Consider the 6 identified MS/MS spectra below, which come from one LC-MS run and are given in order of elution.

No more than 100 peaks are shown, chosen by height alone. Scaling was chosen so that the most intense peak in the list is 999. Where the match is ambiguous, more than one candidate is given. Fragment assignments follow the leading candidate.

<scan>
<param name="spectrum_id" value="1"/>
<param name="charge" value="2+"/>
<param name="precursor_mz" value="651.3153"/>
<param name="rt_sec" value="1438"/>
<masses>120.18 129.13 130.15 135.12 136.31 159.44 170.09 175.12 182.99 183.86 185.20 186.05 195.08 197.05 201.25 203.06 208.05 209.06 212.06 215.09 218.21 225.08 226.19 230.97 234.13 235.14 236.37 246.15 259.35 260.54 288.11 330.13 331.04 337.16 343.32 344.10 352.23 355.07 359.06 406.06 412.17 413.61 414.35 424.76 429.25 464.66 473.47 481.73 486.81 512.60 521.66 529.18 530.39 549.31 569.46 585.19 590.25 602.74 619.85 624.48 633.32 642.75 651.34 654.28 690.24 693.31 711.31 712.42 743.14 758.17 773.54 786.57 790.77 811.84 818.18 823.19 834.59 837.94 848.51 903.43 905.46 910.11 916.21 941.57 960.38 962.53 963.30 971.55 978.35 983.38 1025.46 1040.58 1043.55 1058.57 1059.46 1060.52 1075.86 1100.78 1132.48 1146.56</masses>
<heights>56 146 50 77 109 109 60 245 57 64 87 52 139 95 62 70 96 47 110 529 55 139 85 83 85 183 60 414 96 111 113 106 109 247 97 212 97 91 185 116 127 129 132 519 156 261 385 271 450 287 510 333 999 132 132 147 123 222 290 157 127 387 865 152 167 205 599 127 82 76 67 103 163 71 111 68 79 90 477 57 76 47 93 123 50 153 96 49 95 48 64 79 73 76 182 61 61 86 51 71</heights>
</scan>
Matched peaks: 120.18 imm. F, 175.12 y1, 215.09 a2, 225.08 b2-H2O, 424.76 y8++, 530.39 y10++, 549.31 y5-H2O, 642.75 prec-H2O++, 654.28 y6, 693.31 y7-H2O, 711.31 y7, 712.42 y7 isotope, 848.51 y8, 905.46 b9-H2O, 962.53 y9 or b10-H2O, 1059.46 y10, 1060.52 y10 isotope
Possible sequences:
1) ELPNHGSSTGFR - 0.99
PTMs: none
Error: +0.0 ppm
Explained intensity: 31%
Protein match: SnoaL-like domain-containing protein (MSMEG_6771, A0R741)
Species: Mycolicibacterium smegmatis

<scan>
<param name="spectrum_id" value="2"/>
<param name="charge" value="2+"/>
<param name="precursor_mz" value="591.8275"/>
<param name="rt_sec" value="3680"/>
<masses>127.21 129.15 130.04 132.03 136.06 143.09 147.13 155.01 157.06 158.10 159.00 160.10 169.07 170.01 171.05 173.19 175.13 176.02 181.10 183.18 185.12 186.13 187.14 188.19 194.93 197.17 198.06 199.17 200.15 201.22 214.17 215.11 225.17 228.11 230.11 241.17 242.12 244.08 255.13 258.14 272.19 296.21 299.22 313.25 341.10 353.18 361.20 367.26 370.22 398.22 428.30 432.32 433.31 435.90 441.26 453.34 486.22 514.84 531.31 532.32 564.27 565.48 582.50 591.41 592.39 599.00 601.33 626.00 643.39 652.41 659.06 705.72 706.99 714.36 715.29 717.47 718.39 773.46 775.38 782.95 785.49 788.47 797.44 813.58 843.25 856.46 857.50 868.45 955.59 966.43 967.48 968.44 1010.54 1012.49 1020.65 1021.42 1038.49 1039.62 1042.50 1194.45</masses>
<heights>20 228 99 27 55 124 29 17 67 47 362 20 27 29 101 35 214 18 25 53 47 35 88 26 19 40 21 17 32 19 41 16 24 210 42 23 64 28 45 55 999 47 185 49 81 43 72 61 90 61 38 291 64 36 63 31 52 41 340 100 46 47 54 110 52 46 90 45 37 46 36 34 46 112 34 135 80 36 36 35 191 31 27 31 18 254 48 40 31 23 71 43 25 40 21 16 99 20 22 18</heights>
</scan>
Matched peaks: 143.09 a2, 171.05 b2, 175.13 y1, 200.15 a3, 228.11 b3, 255.13 y2-NH3, 272.19 y2, 299.22 a4, 370.22 a5 or y3-NH3, 398.22 b5, 441.26 a6, 486.22 y4, 564.27 b7-H2O, 582.50 b7, 601.33 y5, 714.36 y6, 715.29 y6 isotope, 785.49 y7, 856.46 y8, 857.50 y8 isotope, 955.59 y9, 1012.49 y10
Possible sequences:
1) GLGVAAIDVDPR - 0.99
PTMs: none
Error: +0.0 ppm
Explained intensity: 41%
Protein match: Purine nucleoside phosphorylase (MSMEG_4221, A0R010)
Species: Mycolicibacterium smegmatis

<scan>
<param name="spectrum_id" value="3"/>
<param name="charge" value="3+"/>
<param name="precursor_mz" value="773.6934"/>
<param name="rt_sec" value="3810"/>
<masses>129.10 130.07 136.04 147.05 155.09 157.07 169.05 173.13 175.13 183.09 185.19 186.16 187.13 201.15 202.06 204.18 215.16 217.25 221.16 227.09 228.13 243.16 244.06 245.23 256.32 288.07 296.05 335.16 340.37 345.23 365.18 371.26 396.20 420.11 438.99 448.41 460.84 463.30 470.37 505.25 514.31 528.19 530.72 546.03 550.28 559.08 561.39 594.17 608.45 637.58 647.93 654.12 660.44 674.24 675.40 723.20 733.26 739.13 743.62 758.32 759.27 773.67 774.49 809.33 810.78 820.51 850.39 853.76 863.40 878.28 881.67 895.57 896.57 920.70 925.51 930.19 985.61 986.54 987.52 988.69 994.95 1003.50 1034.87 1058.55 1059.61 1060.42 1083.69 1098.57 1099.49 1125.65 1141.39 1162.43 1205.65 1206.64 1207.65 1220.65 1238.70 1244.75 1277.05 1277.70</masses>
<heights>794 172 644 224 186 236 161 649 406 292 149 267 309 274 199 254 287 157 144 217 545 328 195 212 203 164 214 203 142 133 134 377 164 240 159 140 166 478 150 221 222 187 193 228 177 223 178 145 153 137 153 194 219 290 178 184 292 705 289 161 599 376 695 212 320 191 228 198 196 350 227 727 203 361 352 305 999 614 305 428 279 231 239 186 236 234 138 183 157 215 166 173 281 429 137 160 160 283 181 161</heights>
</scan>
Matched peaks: 129.10 y1-H2O, 147.05 y1, 173.13 a2, 183.09 b2-H2O, 186.16 y2-H2O, 201.15 b2, 204.18 y2, 335.16 y3, 463.30 y4, 674.24 y12++, 881.67 y16++, 1003.50 y18++, 1058.55 b19++
Possible sequences:
1) EALEDGDELADKAIEQEQMGK - 0.90
PTMs: none
Error: -0.0 ppm
Explained intensity: 16%
Protein match: Hemerythrin HHE cation binding region (MSMEI_6051, I7GAB3)
Species: Mycolicibacterium smegmatis

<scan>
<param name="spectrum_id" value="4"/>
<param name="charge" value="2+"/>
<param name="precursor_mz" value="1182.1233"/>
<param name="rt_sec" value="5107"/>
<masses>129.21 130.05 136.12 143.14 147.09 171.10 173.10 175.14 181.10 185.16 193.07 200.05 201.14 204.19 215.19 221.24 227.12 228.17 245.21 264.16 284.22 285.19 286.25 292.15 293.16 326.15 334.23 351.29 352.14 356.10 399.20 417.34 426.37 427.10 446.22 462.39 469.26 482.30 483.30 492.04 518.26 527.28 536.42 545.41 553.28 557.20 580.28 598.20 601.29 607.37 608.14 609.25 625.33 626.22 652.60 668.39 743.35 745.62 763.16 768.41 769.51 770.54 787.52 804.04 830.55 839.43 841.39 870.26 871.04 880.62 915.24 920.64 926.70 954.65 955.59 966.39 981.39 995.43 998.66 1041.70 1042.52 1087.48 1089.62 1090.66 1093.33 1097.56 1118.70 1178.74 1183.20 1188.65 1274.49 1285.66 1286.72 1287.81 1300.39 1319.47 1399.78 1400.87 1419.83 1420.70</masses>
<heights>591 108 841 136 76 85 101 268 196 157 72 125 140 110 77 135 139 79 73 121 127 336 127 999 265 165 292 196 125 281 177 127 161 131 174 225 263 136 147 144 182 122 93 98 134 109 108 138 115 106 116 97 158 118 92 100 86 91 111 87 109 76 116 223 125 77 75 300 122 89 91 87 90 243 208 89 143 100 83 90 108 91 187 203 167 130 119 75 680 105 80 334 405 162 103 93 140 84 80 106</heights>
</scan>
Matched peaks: 136.12 imm. Y, 143.14 a2, 171.10 b2, 175.14 y1, 334.23 b3, 462.39 b4, 483.30 y5-H2O, 607.37 b5-H2O, 625.33 b5, 839.43 y9-H2O, 870.26 y17++, 954.65 y10, 1041.70 y11, 1188.65 y12, 1285.66 y13
Possible sequences:
1) GLYQYKPDLPFSPGAEVAGVVR - 0.90
PTMs: none
Error: -0.0 ppm
Explained intensity: 21%
Protein match: NADPH quinone oxidoreductase FadB4 (fadB4, I7FI49)
Species: Mycolicibacterium smegmatis

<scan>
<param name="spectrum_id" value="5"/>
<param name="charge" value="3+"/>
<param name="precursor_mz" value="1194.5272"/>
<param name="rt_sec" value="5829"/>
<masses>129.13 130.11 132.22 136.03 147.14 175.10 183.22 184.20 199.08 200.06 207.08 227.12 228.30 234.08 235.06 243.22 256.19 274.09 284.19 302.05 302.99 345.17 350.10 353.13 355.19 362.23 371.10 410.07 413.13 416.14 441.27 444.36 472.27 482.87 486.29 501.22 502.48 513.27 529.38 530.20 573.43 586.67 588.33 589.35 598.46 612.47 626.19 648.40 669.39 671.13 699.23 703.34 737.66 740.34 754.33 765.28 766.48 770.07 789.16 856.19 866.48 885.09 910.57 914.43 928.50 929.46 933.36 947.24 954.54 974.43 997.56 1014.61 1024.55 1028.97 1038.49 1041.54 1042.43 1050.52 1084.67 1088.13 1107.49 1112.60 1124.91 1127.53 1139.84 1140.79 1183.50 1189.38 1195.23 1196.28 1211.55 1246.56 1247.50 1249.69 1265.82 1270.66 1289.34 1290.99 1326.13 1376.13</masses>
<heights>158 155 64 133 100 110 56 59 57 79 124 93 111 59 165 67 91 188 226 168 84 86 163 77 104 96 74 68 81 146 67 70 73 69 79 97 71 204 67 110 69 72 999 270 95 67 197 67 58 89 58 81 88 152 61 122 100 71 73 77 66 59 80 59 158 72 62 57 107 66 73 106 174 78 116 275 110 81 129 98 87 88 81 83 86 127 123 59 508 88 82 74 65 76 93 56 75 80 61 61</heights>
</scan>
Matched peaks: 129.13 y1-H2O, 136.03 imm. Y, 147.14 y1, 234.08 y2, 274.09 a2, 284.19 b2-H2O, 302.05 b2, 345.17 y3-NH3, 362.23 y3, 416.14 b3, 513.27 b4, 588.33 y5, 589.35 y5 isotope, 703.34 y6, 765.28 b6, 928.50 b7, 929.46 b7 isotope, 1041.54 b8, 1042.43 b8 isotope, 1246.56 y11, 1247.50 y11 isotope
Possible sequences:
1) DWNPHDYIPWSDGKNYYALGGQDWDPEQSK - 0.99
PTMs: none
Error: +0.0 ppm
Explained intensity: 34%
Protein match: Acyl-acyl-carrier protein desaturase DesA1 (des, I7FL78)
Species: Mycolicibacterium smegmatis

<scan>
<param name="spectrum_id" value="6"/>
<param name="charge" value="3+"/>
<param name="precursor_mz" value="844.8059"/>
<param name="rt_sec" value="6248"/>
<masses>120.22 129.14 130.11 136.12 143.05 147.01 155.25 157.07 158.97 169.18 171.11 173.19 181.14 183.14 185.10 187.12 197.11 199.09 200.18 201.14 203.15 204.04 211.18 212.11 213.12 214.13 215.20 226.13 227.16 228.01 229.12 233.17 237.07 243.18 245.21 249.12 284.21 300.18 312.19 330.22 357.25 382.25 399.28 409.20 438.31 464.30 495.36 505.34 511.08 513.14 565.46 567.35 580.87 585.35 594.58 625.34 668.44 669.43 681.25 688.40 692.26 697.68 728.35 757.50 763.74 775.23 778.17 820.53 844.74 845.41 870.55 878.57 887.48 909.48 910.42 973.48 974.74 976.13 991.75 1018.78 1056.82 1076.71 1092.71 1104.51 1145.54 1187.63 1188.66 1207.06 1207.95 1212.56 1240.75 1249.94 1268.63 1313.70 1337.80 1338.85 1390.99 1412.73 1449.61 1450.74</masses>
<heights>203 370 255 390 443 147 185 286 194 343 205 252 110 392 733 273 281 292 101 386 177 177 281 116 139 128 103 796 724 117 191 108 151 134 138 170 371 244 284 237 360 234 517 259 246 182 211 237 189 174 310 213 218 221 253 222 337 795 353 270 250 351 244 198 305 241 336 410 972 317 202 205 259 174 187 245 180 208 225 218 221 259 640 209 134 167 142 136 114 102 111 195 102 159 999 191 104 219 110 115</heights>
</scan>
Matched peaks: 157.07 y1-H2O, 173.19 a2, 183.14 b2-H2O, 201.14 b2, 312.19 b3-H2O, 330.22 b3, 567.35 b6-H2O, 585.35 b6, 625.34 y5, 669.43 y13++, 697.68 y21+++, 778.17 y23+++, 870.55 b9, 910.42 y8, 974.74 y19++, 1240.75 y12, 1337.80 y13, 1338.85 y13 isotope, 1450.74 y14
Possible sequences:
1) LSELAAVDALVIPGGESTAISHLLR - 0.90
PTMs: none
Error: -0.0 ppm
Explained intensity: 22%
Protein match: Pyridoxal 5'-phosphate synthase subunit PdxT (pdxT, A0QWH0)
Species: Mycolicibacterium smegmatis

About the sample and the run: The origin of the sample is Mycolicibacterium smegmatis. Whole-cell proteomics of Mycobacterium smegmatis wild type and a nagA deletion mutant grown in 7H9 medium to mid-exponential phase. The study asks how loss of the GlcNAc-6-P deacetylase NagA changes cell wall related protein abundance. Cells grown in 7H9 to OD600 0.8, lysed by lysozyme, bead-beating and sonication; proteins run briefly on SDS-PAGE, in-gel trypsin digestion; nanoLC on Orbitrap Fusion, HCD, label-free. Sample details: material: whole cells; medium: Middlebrook 7H9; time: mid-exponential phase (OD600 0.8); genotype: wild type. The proteins underwent trypsin digestion. MS/MS acquired on Orbitrap Fusion. The fragment scans are low resolution (about ±0.5 m/z).